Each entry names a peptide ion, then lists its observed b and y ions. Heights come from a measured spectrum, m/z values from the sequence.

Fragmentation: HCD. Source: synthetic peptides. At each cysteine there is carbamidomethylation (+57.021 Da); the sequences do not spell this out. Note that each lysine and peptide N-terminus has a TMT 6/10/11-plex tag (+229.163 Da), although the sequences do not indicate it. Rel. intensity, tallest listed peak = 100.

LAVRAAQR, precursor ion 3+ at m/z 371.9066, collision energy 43
{175.119, 100} y1
{303.178, 11} y2
{335.234, 35} b4++
{343.254, 81} b1
{370.753, 10} b5++
{374.215, 26} y3
{386.233, 8} y7++
{414.291, 96} b2
{445.252, 59} y4
{470.301, 14} b7++
{513.360, 15} b3

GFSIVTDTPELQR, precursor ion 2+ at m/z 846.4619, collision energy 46
{175.119, 73} y1
{287.192, 59} b1
{303.178, 12} y2
{416.262, 30} y3
{434.260, 46} b2
{521.292, 100} b3
{545.304, 3} y4
{634.376, 64} b4
{642.357, 19} y5
{733.445, 24} b5
{743.405, 31} y6
{834.492, 6} b6
{858.432, 3} y7
{949.519, 24} b7
{959.479, 2} y8
{1050.567, 3} b8
{1058.548, 2} y9
{1258.664, 1} y11

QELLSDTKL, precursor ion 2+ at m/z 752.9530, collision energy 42
{358.229, 62} b1
{487.271, 100} b2
{489.360, 18} y2
{574.342, 1} y8++
{590.407, 47} y3
{600.355, 59} b3
{687.406, 3} b8++
{705.434, 10} y4
{713.440, 26} b4
{792.466, 21} y5
{800.472, 7} b5
{905.551, 11} y6
{915.498, 25} b6
{1016.546, 4} b7
{1018.635, 5} y7
{1147.677, 4} y8

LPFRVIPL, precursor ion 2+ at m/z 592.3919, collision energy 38
{229.155, 91} y2
{342.239, 4} y3
{343.254, 78} b1
{372.242, 31} b4++
{372.742, 55} y6++
{421.776, 26} b5++
{440.307, 2} b2
{478.318, 8} b6++
{587.375, 8} b3
{743.477, 2} b4
{744.477, 5} y6
{841.529, 28} y7
{842.545, 100} b5
{955.629, 14} b6